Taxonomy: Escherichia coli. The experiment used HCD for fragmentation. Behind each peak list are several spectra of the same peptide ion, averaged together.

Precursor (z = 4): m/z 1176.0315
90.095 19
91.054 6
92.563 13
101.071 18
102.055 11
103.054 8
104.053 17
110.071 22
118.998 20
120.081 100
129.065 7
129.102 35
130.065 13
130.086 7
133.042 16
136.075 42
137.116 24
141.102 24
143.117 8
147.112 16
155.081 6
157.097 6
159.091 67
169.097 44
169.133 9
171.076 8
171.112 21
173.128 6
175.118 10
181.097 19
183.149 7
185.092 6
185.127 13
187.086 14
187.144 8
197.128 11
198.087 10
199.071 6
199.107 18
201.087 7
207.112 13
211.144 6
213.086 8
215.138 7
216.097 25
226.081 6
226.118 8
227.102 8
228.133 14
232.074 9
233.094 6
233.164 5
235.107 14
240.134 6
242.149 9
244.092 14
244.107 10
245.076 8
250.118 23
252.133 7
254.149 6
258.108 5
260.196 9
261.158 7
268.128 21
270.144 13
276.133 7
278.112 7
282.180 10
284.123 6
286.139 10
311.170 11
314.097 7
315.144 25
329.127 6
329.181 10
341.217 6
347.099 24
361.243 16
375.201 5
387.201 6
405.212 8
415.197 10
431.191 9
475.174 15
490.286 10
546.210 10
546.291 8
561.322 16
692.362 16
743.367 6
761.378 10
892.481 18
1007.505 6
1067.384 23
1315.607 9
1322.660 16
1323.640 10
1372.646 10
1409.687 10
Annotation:
- y1+, 147.112
- y2+, 260.196
- y3+, 361.243
- y4+, 490.286
- y5+, 561.322
- y6+, 692.362
- y8+, 892.481
- y9+, 1007.505
- y12+, 1322.660
- y13+, 1409.687
- y24++, 1315.607
- b2+, 129.065
- b3+, 315.144
- b4+, 475.174
- b5+, 546.210
- b9+, 1067.384
- y1-H2O+, 129.102
- y1-NH3+, 130.086
- a2+, 101.071
- int(PTS-H2O), 268.128
- int(PTS), 286.139
- int(LNT-H2O), 311.170
- int(LNT), 329.181
- int(C[+57.0215]AD), 347.099
- int(FLN), 375.201
- int(PAFD), 431.191
- int(PTSFL), 546.291
- immonium E, 102.055
- immonium M, 104.053
- immonium H, 110.071
- immonium F, 120.081
- immonium C(cam), 133.042
- immonium Y, 136.075
- immonium W, 159.091
Ranked matches:
1) AGWC[+57.0215]ADYNEPTSFLNTMLSNSSMNTAHYKSPAFDSIMAETLK | 90%
Calculated mass: 4700.0968 Da; Explained intensity: 48%; Bonds covered: 16 of 41; Source protein: Periplasmic oligopeptide-binding protein OppA (oppA, P23843); Protein positions: 440-481; Order taken from the database: A1-G2, D6-E9, P10-L18, S19-K29, P31-F33, S35-I36